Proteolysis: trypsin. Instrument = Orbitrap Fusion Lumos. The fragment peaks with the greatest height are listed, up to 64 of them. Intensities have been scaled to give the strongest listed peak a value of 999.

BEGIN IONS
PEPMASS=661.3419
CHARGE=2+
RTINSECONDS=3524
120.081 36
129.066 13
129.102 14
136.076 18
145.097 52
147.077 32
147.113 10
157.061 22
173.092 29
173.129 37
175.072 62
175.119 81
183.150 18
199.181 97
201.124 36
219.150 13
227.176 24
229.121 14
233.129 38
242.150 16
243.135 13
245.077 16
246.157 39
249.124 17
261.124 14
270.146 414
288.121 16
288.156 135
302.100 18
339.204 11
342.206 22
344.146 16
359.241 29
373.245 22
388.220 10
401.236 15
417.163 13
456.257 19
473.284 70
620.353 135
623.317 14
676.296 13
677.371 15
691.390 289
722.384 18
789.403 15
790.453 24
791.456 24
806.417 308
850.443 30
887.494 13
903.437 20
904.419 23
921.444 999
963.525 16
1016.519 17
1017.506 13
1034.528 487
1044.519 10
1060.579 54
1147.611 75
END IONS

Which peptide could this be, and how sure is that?
SSLIDDAFNLAR
Estimated probability: 99%
Not ruled out: none

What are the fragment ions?
175.119 → y1
246.157 → y2
359.241 → y3
473.284 → y4
620.353 → y5
691.390 → y6
806.417 → y7
921.444 → y8
1034.528 → y9
1147.611 → y10
175.072 → b2
288.156 → b3
401.236 → b4
456.257 → y4-17
903.437 → y8-18
904.419 → y8-17
1016.519 → y9-18
1017.506 → y9-17
157.061 → b2-18
270.146 → b3-18
147.077 → a2
373.245 → a4
173.129 → internal SL-28
199.181 → internal LI-28
201.124 → internal SL
227.176 → internal LI
229.121 → internal ID
302.100 → internal DDA
344.146 → internal IDD
120.081 → imm(F)

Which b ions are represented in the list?
b2, b3 and b4.